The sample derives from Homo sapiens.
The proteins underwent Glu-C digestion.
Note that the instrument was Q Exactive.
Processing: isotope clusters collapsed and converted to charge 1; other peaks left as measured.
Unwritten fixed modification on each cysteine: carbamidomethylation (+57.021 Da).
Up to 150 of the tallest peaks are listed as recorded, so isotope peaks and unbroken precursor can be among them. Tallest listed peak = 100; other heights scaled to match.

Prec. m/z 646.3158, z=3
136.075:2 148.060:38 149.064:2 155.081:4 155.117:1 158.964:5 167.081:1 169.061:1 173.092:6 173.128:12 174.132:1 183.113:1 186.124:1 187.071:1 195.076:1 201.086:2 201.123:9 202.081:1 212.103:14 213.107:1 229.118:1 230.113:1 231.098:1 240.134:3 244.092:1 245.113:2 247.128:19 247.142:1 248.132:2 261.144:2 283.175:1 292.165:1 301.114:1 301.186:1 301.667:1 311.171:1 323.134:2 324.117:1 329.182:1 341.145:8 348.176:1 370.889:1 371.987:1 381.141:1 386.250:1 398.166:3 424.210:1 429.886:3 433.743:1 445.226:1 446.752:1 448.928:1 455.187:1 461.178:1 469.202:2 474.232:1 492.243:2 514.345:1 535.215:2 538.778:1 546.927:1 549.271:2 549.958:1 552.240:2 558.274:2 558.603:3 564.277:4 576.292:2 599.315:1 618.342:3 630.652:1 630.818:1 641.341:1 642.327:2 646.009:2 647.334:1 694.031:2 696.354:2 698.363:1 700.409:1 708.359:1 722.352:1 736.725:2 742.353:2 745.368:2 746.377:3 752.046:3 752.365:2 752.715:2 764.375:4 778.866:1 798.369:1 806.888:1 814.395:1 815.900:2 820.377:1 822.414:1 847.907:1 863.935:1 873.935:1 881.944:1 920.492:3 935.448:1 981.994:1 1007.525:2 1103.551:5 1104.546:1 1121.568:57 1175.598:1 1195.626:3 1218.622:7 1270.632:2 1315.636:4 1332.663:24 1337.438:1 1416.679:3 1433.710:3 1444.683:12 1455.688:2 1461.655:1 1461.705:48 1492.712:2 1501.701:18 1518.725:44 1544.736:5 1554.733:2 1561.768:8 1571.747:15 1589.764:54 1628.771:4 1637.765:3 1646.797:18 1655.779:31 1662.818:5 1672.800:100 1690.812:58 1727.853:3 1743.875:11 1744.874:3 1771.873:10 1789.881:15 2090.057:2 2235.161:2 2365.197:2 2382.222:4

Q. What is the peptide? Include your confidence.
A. TKRKGEGYSNPNEGATVE (prob. 99%)

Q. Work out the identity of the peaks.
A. b16-H2O+ (1672.800); b16+ (1690.812); b10+ (1121.568); b15+ (1589.764); b13+ (1461.705); b14+ (1518.725); y1+ (148.060); b12+ (1332.663); y2+ (247.128); b14-NH3+ (1501.701); b17+ (1789.881); b15-H2O+ (1571.747); int. NP (212.103); int. TV-CO (173.128); b13-NH3+ (1444.683); b17-H2O+ (1771.873); int. TV (201.123); a15+ (1561.768); int. PNE (341.145); b11+ (1218.622); int. AT (173.092); b10-H2O+ (1103.551); a16+ (1662.818); b12-NH3+ (1315.636); int. AT-H2O (155.081); a13+ (1433.710); int. PNEG (398.166); b8+ (920.492); int. PNE-H2O (323.134); y1+ iso1 (149.064); b9+ (1007.525); y2+ iso1 (248.132); Imm-Y (136.075); int. PNEGA (469.202); b10-H2O+ iso1 (1104.546); b4+ (514.345); b3+ (386.250); int. GAT (230.113); b13-H2O++ (722.352); b6+ (700.409); int. SN (202.081); y3+ (348.176); int. TV-H2O (183.113); int. NEG (301.114); int. GE-H2O (169.061); int. TV-CO iso1 (174.132); int. NPNE (455.187); int. NE (244.092); y2-H2O+ (229.118); y8-H2O+ (798.369); int. GE (187.071); int. GATV (329.182); int. NP iso1 (213.107); int. KG (186.124)

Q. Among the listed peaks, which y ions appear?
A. y1, y2 and y3.

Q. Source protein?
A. Peptidyl-prolyl cis-trans isomerase FKBP5 (FKBP5, Q13451), residues 152 to 169.

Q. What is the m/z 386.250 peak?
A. m/z 386.250: b3+, the first 3 residues (TKR), charge 1+.